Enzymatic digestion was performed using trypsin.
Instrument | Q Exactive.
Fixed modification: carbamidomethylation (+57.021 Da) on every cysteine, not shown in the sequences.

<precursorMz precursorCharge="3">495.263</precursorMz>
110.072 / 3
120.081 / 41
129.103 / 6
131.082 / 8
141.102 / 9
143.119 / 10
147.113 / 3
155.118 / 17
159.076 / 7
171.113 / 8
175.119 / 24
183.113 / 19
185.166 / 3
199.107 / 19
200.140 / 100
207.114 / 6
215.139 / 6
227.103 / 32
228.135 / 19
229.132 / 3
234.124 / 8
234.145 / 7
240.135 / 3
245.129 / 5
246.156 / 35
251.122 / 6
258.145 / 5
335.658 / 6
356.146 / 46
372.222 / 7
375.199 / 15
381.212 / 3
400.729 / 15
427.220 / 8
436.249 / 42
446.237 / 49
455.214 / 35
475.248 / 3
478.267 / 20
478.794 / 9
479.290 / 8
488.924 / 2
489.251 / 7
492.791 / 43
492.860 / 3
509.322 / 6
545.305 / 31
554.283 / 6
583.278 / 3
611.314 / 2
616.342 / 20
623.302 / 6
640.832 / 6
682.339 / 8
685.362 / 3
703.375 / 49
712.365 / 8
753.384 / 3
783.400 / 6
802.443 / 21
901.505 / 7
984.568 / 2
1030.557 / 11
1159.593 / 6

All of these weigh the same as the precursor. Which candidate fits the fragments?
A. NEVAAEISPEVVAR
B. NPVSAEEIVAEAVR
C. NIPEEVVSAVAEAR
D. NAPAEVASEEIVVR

The answer is NIPEEVVSAVAEAR, option C. b and y ion matches: 3 for A, 3 for B, 14 for C and 2 for D.

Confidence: firm, 99%
Peaks accounted for: [(131.082, "internal SA-CO"), (143.119, "internal AV-CO"), (159.076, "internal SA"), (171.113, "internal AV"), (175.119, "y1"), (199.107, "internal PE-CO"), (200.140, "a2"), (227.103, "internal PE"), (228.135, "b2"), (229.132, "y2-NH3"), (240.135, "internal VSA-H2O"), (246.156, "y2"), (258.145, "internal VSA"), (356.146, "internal PEE"), (375.199, "y3"), (446.237, "y4"), (455.214, "internal PEEV"), (545.305, "y5"), (554.283, "internal PEEVV"), (583.278, "b5"), (616.342, "y6"), (682.339, "b6"), (703.375, "y7"), (802.443, "y8"), (901.505, "y9"), (1030.557, "y10"), (1159.593, "y11")]